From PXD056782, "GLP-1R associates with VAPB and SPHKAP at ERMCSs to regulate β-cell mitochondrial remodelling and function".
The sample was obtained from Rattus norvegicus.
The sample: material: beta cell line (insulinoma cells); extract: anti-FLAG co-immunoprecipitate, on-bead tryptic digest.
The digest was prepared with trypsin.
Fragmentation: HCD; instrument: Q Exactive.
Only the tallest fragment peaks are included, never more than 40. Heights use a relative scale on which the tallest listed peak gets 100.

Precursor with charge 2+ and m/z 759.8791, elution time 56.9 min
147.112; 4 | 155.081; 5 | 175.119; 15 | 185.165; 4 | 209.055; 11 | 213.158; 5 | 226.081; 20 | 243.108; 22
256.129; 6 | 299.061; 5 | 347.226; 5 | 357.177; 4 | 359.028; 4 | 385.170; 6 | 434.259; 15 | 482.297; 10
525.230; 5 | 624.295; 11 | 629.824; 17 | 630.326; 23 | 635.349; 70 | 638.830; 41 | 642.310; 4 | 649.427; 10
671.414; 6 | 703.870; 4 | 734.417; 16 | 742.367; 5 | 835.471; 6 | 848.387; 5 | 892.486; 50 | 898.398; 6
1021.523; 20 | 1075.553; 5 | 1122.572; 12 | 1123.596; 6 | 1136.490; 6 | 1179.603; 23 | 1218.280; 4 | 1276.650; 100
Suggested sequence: NQPGTEGTVPYVTR, very strong
Modifications: none; Theoretical neutral mass: 1517.7474 Da; Backbone bonds with an ion: 9 of 13; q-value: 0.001; From protein: Polynucleotide 5'-hydroxyl-kinase NOL9 (Nol9, A0A8I5YBW7); Species: Rattus norvegicus; Stretches of unproven order: N1-Q2, P10-T13
Fragment ions: 175.119 is y1+, 635.349 is y5+, 734.417 is y6+, 835.471 is y7+, 892.486 is y8+, 1021.523 is y9+, 1122.572 is y10+, 1179.603 is y11+, 1276.650 is y12+, 638.830 is y12++, 243.108 is b2+, 629.824 is y12-H2O++, 226.081 is b2-NH3+, 155.081 is int(PG), 256.129 is int(PGT), 385.170 is int(PGTE), 630.326 is y12-H2O++ isotope